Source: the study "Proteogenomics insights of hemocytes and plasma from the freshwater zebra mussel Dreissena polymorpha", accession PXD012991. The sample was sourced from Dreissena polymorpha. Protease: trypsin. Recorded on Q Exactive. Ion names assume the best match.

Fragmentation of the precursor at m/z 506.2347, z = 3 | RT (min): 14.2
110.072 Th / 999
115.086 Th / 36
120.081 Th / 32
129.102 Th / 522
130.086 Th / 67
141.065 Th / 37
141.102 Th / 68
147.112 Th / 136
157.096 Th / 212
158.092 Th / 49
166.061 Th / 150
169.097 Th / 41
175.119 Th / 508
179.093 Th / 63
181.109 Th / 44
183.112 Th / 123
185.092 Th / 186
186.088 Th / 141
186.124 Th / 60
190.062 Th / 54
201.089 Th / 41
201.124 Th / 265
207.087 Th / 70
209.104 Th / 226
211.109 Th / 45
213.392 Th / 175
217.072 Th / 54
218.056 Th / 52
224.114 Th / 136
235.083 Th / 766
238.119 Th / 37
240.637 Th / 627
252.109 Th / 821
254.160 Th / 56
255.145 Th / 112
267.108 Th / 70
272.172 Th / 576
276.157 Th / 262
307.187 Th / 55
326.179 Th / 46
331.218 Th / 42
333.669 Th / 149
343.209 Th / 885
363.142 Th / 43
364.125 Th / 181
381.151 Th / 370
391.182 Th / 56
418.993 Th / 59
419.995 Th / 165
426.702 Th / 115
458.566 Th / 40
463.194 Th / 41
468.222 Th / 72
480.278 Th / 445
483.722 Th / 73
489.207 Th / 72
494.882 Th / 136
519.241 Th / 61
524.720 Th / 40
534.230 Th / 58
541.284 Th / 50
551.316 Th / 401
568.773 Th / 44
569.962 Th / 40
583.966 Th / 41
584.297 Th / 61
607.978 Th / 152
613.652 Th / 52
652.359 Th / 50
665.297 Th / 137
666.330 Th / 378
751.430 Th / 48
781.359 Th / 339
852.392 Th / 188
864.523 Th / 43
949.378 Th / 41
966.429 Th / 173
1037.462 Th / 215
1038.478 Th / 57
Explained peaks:
y1+ 175.119
y2+ 272.172
y3+ 343.209
y4++ 240.637
y5++ 276.157
y6+ 666.330
y6++ 333.669
y7+ 781.359
y7++ 391.182
y8+ 852.392
y8++ 426.702
y9+ 966.429
y9++ 483.722
y10+ 1037.462
y10++ 519.241
y11++ 568.773
y13+++ 468.222
b2+ 252.109
b3+ 381.151
b6+ 665.297
y1-NH3+ 158.092
y2-H2O+ 254.160
y2-NH3+ 255.145
y3-NH3+ 326.179
b2-NH3+ 235.083
b3-H2O+ 363.142
b3-NH3+ 364.125
b4-NH3+ 463.194
b5-NH3+ 534.230
a2+ 224.114
int AP-CO 141.102
int AP 169.097
int AH-CO 181.109
int AN 186.088
int AH 209.104
int HE 267.108
imm. H 110.072
Candidates:
- NHEVANADDAHAPR (99%)
Theoretical neutral mass: 1515.6815 Da; Bond coverage: 13 of 13; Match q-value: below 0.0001; Species: Dreissena polymorpha; Observed mass: 1515.682 Da; Residues the ladder does not order: none